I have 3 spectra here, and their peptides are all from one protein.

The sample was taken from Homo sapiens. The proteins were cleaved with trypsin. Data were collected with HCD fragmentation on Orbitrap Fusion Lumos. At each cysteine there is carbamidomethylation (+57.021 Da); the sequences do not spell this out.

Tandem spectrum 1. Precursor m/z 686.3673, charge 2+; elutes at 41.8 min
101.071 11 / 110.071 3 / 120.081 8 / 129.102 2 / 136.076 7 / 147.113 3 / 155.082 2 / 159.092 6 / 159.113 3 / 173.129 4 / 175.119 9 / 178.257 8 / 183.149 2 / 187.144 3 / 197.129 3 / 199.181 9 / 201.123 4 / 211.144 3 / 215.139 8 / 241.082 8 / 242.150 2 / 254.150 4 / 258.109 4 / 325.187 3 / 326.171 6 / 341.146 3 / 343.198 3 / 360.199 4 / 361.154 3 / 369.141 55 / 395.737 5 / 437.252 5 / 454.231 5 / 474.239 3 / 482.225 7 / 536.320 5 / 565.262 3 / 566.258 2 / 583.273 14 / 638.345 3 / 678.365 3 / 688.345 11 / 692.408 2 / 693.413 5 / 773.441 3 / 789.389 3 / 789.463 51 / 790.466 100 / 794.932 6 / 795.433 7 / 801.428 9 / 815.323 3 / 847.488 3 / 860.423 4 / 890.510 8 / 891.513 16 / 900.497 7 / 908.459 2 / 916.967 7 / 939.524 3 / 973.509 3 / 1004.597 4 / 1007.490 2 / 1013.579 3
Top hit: [Gln->pyro-Glu]-QEQLTPGVVYVR
Chance of being right: 99%
Other contenders: n/a
Fragment assignments:
101.071: immonium Q
136.076: immonium Y
175.119: y1+
241.082: b2+
254.150: internal PGV
325.187: internal QLT-H2O
341.146: a3+
343.198: internal QLT
369.141: b3+
437.252: y3+
454.231: a4+
482.225: b4+
536.320: y4+
565.262: b5-H2O+
583.273: b5+
692.408: y6+
789.463: y7+
890.510: y8+

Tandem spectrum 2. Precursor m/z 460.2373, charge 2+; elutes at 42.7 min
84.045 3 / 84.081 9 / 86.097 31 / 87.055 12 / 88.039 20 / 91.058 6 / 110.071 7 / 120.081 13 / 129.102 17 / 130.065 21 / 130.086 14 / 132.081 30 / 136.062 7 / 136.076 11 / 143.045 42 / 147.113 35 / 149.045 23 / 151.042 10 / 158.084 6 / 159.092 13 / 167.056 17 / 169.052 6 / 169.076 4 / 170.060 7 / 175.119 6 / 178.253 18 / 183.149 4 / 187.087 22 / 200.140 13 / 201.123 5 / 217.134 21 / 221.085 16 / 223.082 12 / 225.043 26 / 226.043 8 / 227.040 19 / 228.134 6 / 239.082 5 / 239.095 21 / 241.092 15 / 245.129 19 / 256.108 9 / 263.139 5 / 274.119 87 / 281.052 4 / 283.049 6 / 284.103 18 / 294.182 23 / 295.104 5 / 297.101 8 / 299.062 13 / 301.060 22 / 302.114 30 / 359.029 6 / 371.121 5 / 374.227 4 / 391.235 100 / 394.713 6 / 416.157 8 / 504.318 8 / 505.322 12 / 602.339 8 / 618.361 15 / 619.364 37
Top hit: DWNIPFK
Chance of being right: 99%
Other contenders: n/a
Fragment assignments:
84.081: immonium K-NH3
86.097: immonium L/I
87.055: immonium N
88.039: a1+
120.081: immonium F
129.102: y1-H2O+
130.086: y1-NH3+
147.113: y1+
159.092: immonium W
274.119: a2+
284.103: b2-H2O+
294.182: y2+
302.114: b2+
391.235: y3+
416.157: b3+
504.318: y4+
618.361: y5+

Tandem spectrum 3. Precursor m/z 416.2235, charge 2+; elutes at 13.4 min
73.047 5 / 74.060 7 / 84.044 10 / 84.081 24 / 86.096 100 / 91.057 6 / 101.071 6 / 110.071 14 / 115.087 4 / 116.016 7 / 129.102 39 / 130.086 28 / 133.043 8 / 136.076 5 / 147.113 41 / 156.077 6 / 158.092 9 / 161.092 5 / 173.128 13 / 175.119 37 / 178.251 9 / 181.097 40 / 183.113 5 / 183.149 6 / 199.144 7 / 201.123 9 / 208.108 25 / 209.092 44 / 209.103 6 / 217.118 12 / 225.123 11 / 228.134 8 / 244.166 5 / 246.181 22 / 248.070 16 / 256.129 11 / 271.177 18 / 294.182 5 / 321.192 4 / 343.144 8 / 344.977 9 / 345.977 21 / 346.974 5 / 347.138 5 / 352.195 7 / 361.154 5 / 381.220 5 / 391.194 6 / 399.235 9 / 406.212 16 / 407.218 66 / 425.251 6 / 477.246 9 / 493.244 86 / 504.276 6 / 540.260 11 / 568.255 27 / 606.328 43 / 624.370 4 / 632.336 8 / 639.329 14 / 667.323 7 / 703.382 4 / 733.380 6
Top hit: QPISCVK
Chance of being right: 99%
Other contenders: n/a
Fragment assignments:
84.044: immonium Q-NH3
84.081: immonium K-NH3
86.096: immonium L/I
101.071: a1+
129.102: y1-H2O+
130.086: y1-NH3+
133.043: immonium C(cam)
147.113: y1+
173.128: internal IS-CO
183.113: internal IS-H2O
201.123: internal IS
208.108: b2-H2O+
209.092: b2-NH3+
246.181: y2+
248.070: internal SC
321.192: b3-H2O+
343.144: internal ISC-H2O
347.138: internal SCV
352.195: y6++
361.154: internal ISC
406.212: y3+
407.218: precursor-H2O++
493.244: y4+
568.255: b5-H2O+
606.328: y5+
667.323: b6-H2O+
703.382: y6+

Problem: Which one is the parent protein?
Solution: MKI67 FHA domain-interacting nucleolar phosphoprotein (NIFK, Q9BYG3).

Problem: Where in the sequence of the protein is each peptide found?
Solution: QEQLTPGVVYVR (39-50), DWNIPFK (133-139), QPISCVK (265-271).

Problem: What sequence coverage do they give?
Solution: Together they cover 26 out of 293 residues (9%).